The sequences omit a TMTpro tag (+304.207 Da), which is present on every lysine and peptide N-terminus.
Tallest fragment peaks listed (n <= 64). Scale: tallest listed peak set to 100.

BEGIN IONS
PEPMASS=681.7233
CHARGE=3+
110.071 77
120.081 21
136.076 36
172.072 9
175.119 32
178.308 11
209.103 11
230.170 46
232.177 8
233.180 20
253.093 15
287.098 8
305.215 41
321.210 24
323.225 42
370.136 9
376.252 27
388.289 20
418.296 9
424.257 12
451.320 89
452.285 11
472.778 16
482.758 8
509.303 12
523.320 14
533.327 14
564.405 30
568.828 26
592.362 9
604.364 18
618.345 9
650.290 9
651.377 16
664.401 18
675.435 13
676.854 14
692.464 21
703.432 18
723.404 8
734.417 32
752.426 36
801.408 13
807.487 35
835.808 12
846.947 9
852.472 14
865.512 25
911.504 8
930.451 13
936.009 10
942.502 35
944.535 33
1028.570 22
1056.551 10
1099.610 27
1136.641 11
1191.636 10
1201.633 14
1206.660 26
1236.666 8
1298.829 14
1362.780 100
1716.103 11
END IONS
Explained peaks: 451.320 = y1, 564.405 = y2, 692.464 = y3, 807.487 = y4, 472.778 = y5++, 376.252 = b1, 523.320 = b2, 651.377 = b3, 752.426 = b4, 865.512 = b5, 1028.570 = b6, 1099.610 = b7, 1236.666 = b8, 675.435 = y3-NH3, 734.417 = b4-H2O, 209.103 = int AH, 253.093 = int HD, 110.071 = imm(H), 120.081 = imm(F), 136.076 = imm(Y), 305.215 = cleaved tag
Best match: AFQTLYAHDQLK, probability 0.99
Mods: only the fixed ones; Error: +1.7 ppm; Bonds covered: 11 of 11; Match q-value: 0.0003; Taxon: Mus musculus; Neutral mass: 2042.148 Da

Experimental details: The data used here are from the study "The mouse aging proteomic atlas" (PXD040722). The sample comes from Mus musculus. The sample: strain: C57BL/6J; genotype: wild type; mixed in run: ages 6, 15, 24 and 30 months. Protease used: trypsin. Measurements were performed with Orbitrap Fusion Lumos as the instrument.